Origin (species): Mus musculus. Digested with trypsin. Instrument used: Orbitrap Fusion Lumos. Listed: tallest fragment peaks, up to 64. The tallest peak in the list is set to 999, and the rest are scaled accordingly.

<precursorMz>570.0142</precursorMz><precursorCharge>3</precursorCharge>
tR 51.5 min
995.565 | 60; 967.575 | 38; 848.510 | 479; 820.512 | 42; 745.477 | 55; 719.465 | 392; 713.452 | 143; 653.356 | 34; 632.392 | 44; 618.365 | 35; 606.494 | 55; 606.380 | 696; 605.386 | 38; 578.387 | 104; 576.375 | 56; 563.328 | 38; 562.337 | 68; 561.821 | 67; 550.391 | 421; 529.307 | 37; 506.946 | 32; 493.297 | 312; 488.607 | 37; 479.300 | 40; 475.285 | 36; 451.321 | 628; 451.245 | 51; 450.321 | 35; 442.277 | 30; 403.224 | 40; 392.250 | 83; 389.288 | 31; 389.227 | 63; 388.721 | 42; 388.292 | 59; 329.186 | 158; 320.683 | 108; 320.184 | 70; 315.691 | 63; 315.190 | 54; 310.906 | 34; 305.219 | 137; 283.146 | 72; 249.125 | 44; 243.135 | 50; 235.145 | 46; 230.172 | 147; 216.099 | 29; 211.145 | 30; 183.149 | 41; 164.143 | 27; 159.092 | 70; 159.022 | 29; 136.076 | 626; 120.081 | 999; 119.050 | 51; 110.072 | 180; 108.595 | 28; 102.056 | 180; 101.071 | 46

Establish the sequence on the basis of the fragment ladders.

The precursor at m/z 570.0142 with charge 3+ has a neutral mass of 1707.021 Da.

We read the y series from the C-terminus, starting from water plus a proton (19.018):
y1 451.321: +432.303 = K(+304.21)
y2 550.391: +99.070 = V
y3 713.452: +163.061 = Y
MH+ exceeds the last y ion by 994.58, corresponding to an open gap

With a proton (1.007) as the starting point, the b ladder from the N-terminus reads:
b1 392.250: +391.243 = S with the terminal +304.21
b2 493.297: +101.047 = T
b3 606.380: +113.083 = L/I
b4 719.465: +113.085 = L/I
b5 848.510: +129.045 = E

Joining the ladders at b 848.510 and y 713.452: 147.07 = F

The peptide matched here is (tmtpro)-STLLEFYVK(tmtpro); its mass is calculated as 1707.010 Da. The mass differences alone cannot distinguish L from I.

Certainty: secure
Matched peaks:
451.321	y1+
550.391	y2+
713.452	y3+
392.250	b1+
493.297	b2+
606.380	b3+
719.465	b4+
848.510	b5+
475.285	b2-H2O+
578.387	a3+
820.512	a5+
243.135	internal LE
102.056	immonium E
120.081	immonium F
136.076	immonium Y